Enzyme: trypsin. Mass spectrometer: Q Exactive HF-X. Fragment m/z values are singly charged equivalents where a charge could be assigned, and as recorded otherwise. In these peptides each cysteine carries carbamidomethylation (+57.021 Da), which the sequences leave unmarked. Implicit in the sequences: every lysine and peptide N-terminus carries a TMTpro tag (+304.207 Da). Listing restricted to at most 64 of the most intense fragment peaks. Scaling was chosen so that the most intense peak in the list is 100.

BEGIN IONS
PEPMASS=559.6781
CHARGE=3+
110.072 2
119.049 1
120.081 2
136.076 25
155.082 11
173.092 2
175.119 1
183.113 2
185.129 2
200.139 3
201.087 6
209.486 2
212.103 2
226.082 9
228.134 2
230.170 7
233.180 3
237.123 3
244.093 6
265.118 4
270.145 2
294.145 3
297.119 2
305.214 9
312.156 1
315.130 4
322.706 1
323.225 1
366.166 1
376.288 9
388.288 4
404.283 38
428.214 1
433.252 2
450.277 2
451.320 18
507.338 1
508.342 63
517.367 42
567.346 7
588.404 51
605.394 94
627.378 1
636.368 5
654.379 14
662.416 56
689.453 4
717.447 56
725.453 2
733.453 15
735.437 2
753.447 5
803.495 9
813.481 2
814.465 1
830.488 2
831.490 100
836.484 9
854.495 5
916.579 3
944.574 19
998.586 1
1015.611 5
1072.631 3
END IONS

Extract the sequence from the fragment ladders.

The neutral mass is 1676.012 Da for the 3+ precursor at m/z 559.6781.

y ladder from the C-terminus, baseline water + proton = 19.018:
y1 451.320: +432.302 = K(+304.21)
y2 508.342: +57.022 = G
y3 605.394: +97.052 = P
y4 662.416: +57.022 = G
y5 733.453: +71.037 = A
End of the y ladder to MH+: 943.57 = an unassigned stretch

The b series goes from the N-terminus, and its starting value is a proton (1.007):
b1 404.283: +403.276 = V with the terminal +304.21
b2 517.367: +113.084 = L/I
b3 588.404: +71.037 = A
b4 717.447: +129.043 = E
b5 831.490: +114.043 = N
b6 944.574: +113.084 = L/I
b7 1015.611: +71.037 = A
b8 1072.631: +57.020 = G
End of the b ladder to MH+ - H2O: 586.38 = an unassigned stretch

VLAENLAGPGK is the matched peptide, and its calculated mass is 1676.012 Da. Telling L from I takes more than these masses.

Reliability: confident
Assignments: 451.320 y1 | 508.342 y2 | 605.394 y3 | 662.416 y4 | 733.453 y5 | 404.283 b1 | 517.367 b2 | 588.404 b3 | 717.447 b4 | 831.490 b5 | 944.574 b6 | 1015.611 b7 | 1072.631 b8 | 813.481 b5-H2O | 814.465 b5-NH3 | 998.586 b7-NH3 | 376.288 a1 | 689.453 a4 | 803.495 a5 | 916.579 a6 | 155.082 int. GP | 173.092 int. AE-CO | 185.129 int. LA | 200.139 int. NL-CO | 201.087 int. AE | 212.103 int. GPG | 226.082 int. EN-H2O | 228.134 int. NL | 244.093 int. EN | 297.119 int. AEN-H2O | 315.130 int. AEN | 428.214 int. LAEN | 305.214 intact tag